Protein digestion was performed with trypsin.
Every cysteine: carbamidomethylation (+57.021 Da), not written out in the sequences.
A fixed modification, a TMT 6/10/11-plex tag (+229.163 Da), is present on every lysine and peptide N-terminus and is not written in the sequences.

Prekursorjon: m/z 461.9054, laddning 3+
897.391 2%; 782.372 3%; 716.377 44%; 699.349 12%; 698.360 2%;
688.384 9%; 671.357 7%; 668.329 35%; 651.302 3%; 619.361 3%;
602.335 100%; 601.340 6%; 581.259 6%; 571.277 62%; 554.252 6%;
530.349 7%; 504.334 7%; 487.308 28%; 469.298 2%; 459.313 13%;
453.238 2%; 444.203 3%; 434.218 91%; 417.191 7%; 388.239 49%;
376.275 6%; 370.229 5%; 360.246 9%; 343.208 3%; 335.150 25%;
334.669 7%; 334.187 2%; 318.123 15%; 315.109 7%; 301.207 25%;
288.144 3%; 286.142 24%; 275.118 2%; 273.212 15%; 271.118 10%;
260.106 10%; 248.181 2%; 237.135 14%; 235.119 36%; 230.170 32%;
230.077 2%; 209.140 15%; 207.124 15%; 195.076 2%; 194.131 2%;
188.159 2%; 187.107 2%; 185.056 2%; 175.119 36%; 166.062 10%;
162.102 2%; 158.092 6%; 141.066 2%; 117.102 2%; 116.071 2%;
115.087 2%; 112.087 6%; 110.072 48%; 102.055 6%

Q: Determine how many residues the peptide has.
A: Residue count: 10.

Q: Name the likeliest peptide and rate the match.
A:
1. ASVDNPHVCR - 99%

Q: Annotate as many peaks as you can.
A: 175.119: y1, 335.150: y2, 434.218: y3, 571.277: y4, 286.142: y4^2, 668.329: y5, 334.669: y5^2, 782.372: y6, 897.391: y7, 301.207: b1, 388.239: b2, 487.308: b3, 602.335: b4, 716.377: b5, 158.092: y1-17, 318.123: y2-17, 417.191: y3-17, 554.252: y4-17, 651.302: y5-17, 370.229: b2-18, 469.298: b3-18, 698.360: b5-18, 699.349: b5-17, 273.212: a1, 360.246: a2, 459.313: a3, 688.384: a5, 187.107: SV internal, 207.124: PH-28 internal, 209.140: HV-28 internal, 230.077: DN internal, 235.119: PH internal, 237.135: HV internal, 260.106: VC internal, 334.187: PHV internal, 110.072: H immonium, 112.087: R-17 immonium, 230.170: cleaved tag

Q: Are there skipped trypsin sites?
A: Zero.

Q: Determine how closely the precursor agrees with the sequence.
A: Against the calculated m/z of 461.9049, the error is +1.2 ppm.

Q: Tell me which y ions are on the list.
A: y1, y2, y3, y4, y5, y6 and y7.

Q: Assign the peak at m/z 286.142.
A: The peak at m/z 286.142 is y4^2: the last 4 residues (HVCR), charge 2+.